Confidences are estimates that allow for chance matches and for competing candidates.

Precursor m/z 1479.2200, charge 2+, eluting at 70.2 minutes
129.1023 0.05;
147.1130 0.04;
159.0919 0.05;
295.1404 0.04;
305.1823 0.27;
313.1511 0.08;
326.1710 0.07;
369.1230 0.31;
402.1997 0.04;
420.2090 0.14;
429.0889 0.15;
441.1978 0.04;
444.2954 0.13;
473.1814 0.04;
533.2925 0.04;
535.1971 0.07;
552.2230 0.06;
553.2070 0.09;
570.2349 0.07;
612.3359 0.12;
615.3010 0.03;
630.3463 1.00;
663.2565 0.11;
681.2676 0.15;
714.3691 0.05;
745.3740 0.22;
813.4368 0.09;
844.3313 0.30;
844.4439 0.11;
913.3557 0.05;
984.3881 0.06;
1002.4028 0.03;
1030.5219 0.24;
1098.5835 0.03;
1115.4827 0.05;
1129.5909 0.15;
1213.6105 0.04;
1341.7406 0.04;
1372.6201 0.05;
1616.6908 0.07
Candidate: [-17.0265]-QPC[+57.0215]PSQYSAIKEEDLVVWVDPLDGTK
Conf.: 99%
Modified residues: cyclisation to pyroglutamate on the N-terminus and carbamidomethylation on C3; Elemental formula: C132H201N31O44S; Calculated mass: 2956.4164 Da; Cleavages seen: 17 of 25; From protein: 3'(2'),5'-bisphosphate nucleotidase 1 (BPNT1, O95861); Protein positions: 98-123; Species: Homo sapiens; Observed mass: 2956.425 Da
Assigned peaks: 147.1130 is y1; 305.1823 is y3; 420.2090 is y4; 533.2925 is y5; 630.3463 is y6; 745.3740 is y7; 844.4439 is y8; 1030.5219 is y9; 1129.5909 is y10; 1341.7406 is y12; 369.1230 is b3; 553.2070 is b5; 681.2676 is b6; 844.3313 is b7; 1002.4028 is b9; 1115.4827 is b10; 1372.6201 is b12; 1616.6908 is b14; 129.1023 is y1-H2O; 402.1997 is y4-H2O; 612.3359 is y6-H2O; 535.1971 is b5-H2O; 663.2565 is b6-H2O; 913.3557 is b8-H2O; 984.3881 is b9-H2O; 295.1404 is int(PSQ-H2O); 313.1511 is int(PSQ); 326.1710 is int(DPL); 441.1978 is int(DPLD); 473.1814 is int(C[+57.0215]PSQ); 570.2349 is int(PC[+57.0215]PSQ); 159.0919 is immonium W

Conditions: The sample analysed here came from Homo sapiens. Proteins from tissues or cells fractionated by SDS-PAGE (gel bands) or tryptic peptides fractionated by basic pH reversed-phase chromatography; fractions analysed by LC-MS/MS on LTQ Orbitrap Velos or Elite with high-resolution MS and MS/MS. Conditions of this sample: clinical group: histologically normal; time: fetal; material: testis; extract: SDS-PAGE gel protein fractionation; method: gel fractionation, LTQ Orbitrap Velos; fraction: 14. Proteins were subjected to digestion with trypsin. Precursor fragmentation: HCD.